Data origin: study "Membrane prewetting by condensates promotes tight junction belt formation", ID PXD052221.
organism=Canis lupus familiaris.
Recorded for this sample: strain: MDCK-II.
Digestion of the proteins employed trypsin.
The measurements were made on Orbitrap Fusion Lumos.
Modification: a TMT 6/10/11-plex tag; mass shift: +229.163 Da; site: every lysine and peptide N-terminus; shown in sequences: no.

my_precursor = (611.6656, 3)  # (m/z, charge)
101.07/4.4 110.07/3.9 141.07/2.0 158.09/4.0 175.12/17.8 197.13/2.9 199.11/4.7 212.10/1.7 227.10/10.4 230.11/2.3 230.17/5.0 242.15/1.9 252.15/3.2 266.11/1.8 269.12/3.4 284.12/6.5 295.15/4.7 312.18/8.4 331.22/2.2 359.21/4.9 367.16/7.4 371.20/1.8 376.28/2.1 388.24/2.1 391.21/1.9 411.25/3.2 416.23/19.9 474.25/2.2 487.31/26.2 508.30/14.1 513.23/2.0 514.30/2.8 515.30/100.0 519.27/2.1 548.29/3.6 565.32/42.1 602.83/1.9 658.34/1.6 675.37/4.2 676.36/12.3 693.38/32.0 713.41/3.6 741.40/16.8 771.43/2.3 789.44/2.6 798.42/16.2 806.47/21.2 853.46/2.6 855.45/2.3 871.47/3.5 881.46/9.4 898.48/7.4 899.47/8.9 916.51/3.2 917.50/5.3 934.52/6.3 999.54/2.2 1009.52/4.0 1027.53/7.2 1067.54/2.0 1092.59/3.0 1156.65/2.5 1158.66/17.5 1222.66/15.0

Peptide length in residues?
Residue count: 15.

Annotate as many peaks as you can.
ion	m/z
y1+	175.12
y2+	312.18
y3+	411.25
y4+	508.30
y5+	565.32
y6+	693.38
y7+	806.47
y8+	934.52
y10+	1092.59
b1+	359.21
b2+	416.23
b3+	515.30
b5+	741.40
b6+	798.42
b7+	899.47
b8+	1027.53
y1-NH3+	158.09
y2-NH3+	295.15
y5-NH3+	548.29
y6-NH3+	676.36
y7-NH3+	789.44
y8-NH3+	917.50
b7-H2O+	881.46
b8-H2O+	1009.52
a1+	331.22
a2+	388.24
a3+	487.31
a5+	713.41
a7+	871.47
a8+	999.54
internal VP	197.13
internal PE-CO	199.11
internal TQ-H2O	212.10
internal PE	227.10
internal TQ	230.11
internal QL	242.15
internal PEG-H2O	266.11
internal PEG	284.12
internal GPVH	391.21
internal PEGTQ	513.23
imm. Q	101.07
imm. H	110.07
tag ion	230.17

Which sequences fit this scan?
EGVPEGTQLQGPVHR
Est. probability: 99%
Other contenders: n/a

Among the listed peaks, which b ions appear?
b1, b2, b3, b5, b6, b7 and b8.

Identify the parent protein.
Y-box binding protein 3 (YBX3, A0A8C0SC21), residues 270 to 284; number of other genes with the same peptide: 1.